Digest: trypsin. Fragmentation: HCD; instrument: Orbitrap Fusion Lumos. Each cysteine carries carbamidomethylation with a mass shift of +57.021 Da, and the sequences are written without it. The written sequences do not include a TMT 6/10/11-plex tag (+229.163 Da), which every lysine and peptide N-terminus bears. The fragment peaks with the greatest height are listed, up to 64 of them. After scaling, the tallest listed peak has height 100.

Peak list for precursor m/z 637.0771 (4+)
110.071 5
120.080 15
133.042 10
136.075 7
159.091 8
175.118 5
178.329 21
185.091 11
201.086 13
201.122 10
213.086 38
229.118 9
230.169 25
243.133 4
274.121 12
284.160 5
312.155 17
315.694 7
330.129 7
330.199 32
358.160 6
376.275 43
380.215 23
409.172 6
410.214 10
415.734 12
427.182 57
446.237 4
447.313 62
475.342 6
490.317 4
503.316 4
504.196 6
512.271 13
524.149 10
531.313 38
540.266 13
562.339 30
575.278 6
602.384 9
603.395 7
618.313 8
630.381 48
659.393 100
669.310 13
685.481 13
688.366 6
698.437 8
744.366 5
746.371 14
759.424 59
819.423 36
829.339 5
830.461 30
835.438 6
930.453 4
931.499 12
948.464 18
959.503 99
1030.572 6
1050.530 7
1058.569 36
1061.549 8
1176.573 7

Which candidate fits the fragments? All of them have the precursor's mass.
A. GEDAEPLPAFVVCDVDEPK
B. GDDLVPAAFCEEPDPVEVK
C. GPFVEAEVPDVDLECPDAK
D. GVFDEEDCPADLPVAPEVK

Choice C (GPFVEAEVPDVDLECPDAK).

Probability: 0.99
Ions assigned: y1 at 376.275; y2 at 447.313; y3 at 562.339; y4 at 659.393; y4++ at 330.199; y5 at 819.423; y5++ at 410.214; y6 at 948.464; y7 at 1061.549; y8 at 1176.573; y11++ at 744.366; b3 at 531.313; b4 at 630.381; b5 at 759.424; b6 at 830.461; b7 at 959.503; b8 at 1058.569; y6-H2O at 930.453; a3 at 503.316; a4 at 602.384; a8 at 1030.572; internal PD-CO at 185.091; internal EA at 201.086; internal VE-CO at 201.122; internal PD at 213.086; internal VE at 229.118; internal LE at 243.133; internal VPD at 312.155; internal EAE at 330.129; internal DLE at 358.160; internal PDVD at 427.182; internal PDVDL at 540.266; internal PDVDLE at 669.310; immonium F at 120.080; immonium C(cam) at 133.042; cleaved tag at 230.169